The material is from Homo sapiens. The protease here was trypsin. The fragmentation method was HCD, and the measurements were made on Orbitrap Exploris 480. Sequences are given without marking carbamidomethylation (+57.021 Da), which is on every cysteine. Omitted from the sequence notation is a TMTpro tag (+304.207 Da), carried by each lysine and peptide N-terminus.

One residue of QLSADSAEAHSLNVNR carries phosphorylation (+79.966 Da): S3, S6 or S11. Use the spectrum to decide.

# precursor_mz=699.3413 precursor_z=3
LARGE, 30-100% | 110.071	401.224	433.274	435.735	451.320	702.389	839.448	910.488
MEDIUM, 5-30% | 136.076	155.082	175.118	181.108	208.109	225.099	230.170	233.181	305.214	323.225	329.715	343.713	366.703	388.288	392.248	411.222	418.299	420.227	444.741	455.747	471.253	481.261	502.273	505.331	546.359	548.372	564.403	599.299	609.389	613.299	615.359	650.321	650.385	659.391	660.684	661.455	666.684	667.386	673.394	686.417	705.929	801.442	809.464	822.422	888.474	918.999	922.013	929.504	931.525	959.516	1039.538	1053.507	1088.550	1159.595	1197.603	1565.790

The modified site is S3, giving QLS(ph)ADSAEAHSLNVNR. S3 fits y11++ at 599.299 and y11 at 1197.603; the alternative, S6, fails to. When tested against y6 at 702.389, y7 at 839.448 and y8 at 910.488, the placement at S3 holds and the placement at S11 does not.

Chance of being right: 0.99
Fragment annotation:
imm(H)	110.071
y1	175.118
int(HS)	225.099
tag ion	305.214
y7-H2O++	411.222
y7++	420.227
b1	433.274
y8++	455.747
y4	502.273
b2	546.359
y11++	599.299
y5	615.359
p-H3PO4+++	666.684
b4-H3PO4	686.417
y6	702.389
b5-H3PO4	801.442
y7-NH3	822.422
y7	839.448
b6-H3PO4	888.474
y8	910.488
b7-H3PO4	959.516
y9	1039.538
b8-H3PO4	1088.550
b9-H3PO4	1159.595
y11	1197.603